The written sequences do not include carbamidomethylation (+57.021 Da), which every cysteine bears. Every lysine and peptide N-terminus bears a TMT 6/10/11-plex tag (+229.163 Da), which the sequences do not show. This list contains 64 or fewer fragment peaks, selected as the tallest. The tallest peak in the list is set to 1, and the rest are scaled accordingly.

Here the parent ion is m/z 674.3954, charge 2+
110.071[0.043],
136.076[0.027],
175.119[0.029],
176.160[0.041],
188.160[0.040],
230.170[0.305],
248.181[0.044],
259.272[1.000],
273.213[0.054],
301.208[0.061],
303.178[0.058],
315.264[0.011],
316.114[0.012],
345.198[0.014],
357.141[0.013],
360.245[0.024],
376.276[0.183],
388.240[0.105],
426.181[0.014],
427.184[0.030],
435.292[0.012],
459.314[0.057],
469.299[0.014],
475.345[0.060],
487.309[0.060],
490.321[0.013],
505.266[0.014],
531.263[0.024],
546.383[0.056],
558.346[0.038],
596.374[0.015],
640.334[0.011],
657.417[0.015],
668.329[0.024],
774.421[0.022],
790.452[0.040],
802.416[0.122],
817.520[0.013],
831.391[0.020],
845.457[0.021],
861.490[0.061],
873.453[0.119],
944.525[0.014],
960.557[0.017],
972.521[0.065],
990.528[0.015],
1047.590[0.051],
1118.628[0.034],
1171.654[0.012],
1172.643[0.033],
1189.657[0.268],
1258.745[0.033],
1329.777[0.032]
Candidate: ASVADEAVK (prob. 0.99)
Mods: only the fixed ones | Chemical formula: C53[13C]8H104N12[15N]2O19 | Calculated mass: 1346.7811 Da | Error: -3.6 ppm | Explained intensity: 45% | Bond coverage: 7 of 8 | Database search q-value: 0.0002 | Neutral mass: 1346.776 Da | Residues whose order the peaks leave open: D5-E6
Ions assigned:
110.071[0.043] n/a,
136.076[0.027] n/a,
175.119[0.029] n/a,
176.160[0.041] n/a,
188.160[0.040] n/a,
230.170[0.305] cleaved tag,
248.181[0.044] n/a,
259.272[1.000] n/a,
273.213[0.054] a1,
301.208[0.061] b1,
303.178[0.058] n/a,
315.264[0.011] n/a,
316.114[0.012] internal ADE,
345.198[0.014] n/a,
357.141[0.013] n/a,
360.245[0.024] a2,
376.276[0.183] y1,
388.240[0.105] b2,
426.181[0.014] n/a,
427.184[0.030] n/a,
435.292[0.012] n/a,
459.314[0.057] a3,
469.299[0.014] b3-H2O,
475.345[0.060] y2,
487.309[0.060] b3,
490.321[0.013] n/a,
505.266[0.014] n/a,
531.263[0.024] n/a,
546.383[0.056] y3,
558.346[0.038] b4,
596.374[0.015] n/a,
640.334[0.011] n/a,
657.417[0.015] y4-H2O,
668.329[0.024] n/a,
774.421[0.022] a6,
790.452[0.040] y5,
802.416[0.122] b6,
817.520[0.013] n/a,
831.391[0.020] n/a,
845.457[0.021] a7,
861.490[0.061] y6,
873.453[0.119] b7,
944.525[0.014] a8,
960.557[0.017] y7,
972.521[0.065] b8,
990.528[0.015] n/a,
1047.590[0.051] y8,
1118.628[0.034] n/a,
1171.654[0.012] n/a,
1172.643[0.033] n/a,
1189.657[0.268] n/a,
1258.745[0.033] n/a,
1329.777[0.032] n/a

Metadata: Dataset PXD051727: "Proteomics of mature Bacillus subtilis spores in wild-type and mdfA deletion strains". The sample under study is from Bacillus subtilis PY79. Sample details: strain: PY79; material: mature spores; extract: high pH reversed-phase peptide fraction; fraction: 2. Digestion enzyme: trypsin. Tandem mass spectra were obtained on Orbitrap Fusion.